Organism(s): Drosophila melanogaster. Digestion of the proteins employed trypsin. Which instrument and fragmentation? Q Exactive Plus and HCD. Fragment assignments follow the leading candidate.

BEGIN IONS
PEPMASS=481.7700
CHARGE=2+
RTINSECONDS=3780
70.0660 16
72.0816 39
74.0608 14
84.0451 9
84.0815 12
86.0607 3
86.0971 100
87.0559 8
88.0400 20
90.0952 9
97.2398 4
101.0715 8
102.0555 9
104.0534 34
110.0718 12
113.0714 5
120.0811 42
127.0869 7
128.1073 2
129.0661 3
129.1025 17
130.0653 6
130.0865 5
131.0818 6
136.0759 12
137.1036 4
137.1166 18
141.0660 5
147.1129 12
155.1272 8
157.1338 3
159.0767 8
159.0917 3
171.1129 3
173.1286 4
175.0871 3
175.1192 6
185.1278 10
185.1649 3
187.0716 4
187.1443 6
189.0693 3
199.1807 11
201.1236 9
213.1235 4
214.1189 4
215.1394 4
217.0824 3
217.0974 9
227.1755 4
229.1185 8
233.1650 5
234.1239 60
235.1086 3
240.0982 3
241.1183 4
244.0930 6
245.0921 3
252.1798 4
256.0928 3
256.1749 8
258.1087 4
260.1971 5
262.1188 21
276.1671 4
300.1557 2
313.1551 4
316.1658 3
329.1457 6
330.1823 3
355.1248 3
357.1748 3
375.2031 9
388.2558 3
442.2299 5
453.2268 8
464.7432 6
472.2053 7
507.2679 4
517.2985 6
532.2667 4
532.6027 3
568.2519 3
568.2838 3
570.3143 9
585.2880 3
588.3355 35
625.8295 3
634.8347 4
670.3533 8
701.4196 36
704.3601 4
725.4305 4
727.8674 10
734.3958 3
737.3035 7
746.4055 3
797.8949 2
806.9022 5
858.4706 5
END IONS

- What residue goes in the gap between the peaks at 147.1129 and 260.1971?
  A gap of 113.0842 fits leucine or isoleucine (L/I), residue mass 113.0841.

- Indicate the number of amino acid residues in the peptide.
  Peptide length = 8 residues.

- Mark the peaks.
  147.1129  y1
260.1971  y2
388.2558  y3
517.2985  y4
588.3355  y5
701.4196  y6
262.1188  b2
375.2031  b3
129.1025  y1-H2O
130.0865  y1-NH3
245.0921  b2-NH3
87.0559  a1
234.1239  a2
329.1457  int(AEQ)
442.2299  int(IAEQ)
84.0451  E-H2O immonium
84.0815  K-NH3 immonium
86.0971  L/I immonium
101.0715  Q immonium
102.0555  E immonium
120.0811  F immonium

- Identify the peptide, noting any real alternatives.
  NFIAEQIK - 0.99

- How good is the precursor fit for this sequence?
  The calculated m/z equals 481.7689; accordingly, the error equals +2.2 ppm.

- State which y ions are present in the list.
  y1, y2, y3, y4, y5 and y6.